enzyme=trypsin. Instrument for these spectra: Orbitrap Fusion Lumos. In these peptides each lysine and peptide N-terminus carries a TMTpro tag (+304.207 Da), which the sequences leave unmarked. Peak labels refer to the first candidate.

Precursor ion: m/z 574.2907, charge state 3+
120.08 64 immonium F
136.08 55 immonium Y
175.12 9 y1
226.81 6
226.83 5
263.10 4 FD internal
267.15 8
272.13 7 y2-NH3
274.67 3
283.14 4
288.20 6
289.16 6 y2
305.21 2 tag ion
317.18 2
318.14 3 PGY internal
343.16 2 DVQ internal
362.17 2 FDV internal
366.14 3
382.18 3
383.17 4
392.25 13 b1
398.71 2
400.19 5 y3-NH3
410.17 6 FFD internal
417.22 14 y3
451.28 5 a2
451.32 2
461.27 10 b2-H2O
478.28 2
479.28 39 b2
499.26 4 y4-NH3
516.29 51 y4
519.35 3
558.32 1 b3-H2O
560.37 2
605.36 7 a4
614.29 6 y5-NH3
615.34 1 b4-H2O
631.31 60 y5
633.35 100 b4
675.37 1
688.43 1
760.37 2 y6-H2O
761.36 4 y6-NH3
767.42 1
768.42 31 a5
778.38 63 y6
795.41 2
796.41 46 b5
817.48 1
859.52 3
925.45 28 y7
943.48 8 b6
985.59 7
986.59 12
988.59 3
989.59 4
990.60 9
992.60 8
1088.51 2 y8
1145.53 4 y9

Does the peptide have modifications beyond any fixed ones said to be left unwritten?
No modification to report.

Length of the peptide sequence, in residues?
Length: 12 residues.

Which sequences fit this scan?
SSPGYFFDVQNR
Conf.: near certain, 99%